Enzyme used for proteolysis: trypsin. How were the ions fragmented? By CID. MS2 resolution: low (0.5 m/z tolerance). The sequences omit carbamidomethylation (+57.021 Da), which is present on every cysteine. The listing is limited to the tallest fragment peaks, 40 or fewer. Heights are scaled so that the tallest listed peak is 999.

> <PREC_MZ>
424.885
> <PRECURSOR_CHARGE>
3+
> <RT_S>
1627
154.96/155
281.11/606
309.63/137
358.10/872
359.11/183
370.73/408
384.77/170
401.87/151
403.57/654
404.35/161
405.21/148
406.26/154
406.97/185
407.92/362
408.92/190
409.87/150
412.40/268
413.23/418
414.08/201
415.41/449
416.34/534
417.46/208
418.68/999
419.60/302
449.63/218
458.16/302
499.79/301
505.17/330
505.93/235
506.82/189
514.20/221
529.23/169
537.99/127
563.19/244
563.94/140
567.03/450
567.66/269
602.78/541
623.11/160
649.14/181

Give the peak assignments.
358.10 (y3 +PNK) | 505.17 (y4 +M(+15.99)) | 309.63 (y5^2 +L) | 563.19 (y9^2) | 384.77 (b6^2) | 458.16 (b7^2 +M(+15.99)) | 563.94 (b9^2 +PN) | 359.11 (y3 13C)

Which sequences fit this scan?
FLHEQLM(+15.99)PNK
Match confidence: confident, 99%

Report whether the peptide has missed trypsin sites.
No missed cleavages.